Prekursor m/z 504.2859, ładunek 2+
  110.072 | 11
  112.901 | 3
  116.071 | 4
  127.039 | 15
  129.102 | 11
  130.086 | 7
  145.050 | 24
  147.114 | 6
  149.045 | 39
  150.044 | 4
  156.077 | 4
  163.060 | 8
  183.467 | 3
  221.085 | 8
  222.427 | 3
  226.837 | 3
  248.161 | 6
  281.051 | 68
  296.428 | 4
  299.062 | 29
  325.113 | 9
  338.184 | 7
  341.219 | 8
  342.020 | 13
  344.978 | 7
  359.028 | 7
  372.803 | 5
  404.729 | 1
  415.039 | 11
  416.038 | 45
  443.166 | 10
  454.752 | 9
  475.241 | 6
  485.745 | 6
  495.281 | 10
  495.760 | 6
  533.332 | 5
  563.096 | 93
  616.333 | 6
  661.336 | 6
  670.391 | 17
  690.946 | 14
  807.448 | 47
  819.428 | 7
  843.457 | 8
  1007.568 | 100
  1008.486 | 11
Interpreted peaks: [(1007.568, "prec"), (807.448, "y7"), (670.391, "y6"), (129.102, "y1-H2O"), (110.072, "immonium H"), (495.281, "prec-H2O++"), (454.752, "y8++"), (843.457, "b8-H2O"), (130.086, "y1-NH3"), (338.184, "b3"), (661.336, "b6"), (475.241, "b4"), (248.161, "y2"), (147.114, "y1"), (533.332, "y5")]
Proposed peptide: VTHHVSVTK, probability 99%
PTMs: none
Calculated monoisotopic mass: 1006.5560 Da
Bond coverage: 7 of 8
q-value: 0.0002
Species: Homo sapiens
Order not fixed by the main ion series: V5-S6

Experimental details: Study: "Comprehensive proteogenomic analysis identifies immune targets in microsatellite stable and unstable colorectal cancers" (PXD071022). Sampled organism(s): Homo sapiens. These peptides were analyzed without prior protease digestion. The experiment used Orbitrap Ascend as its mass spectrometer.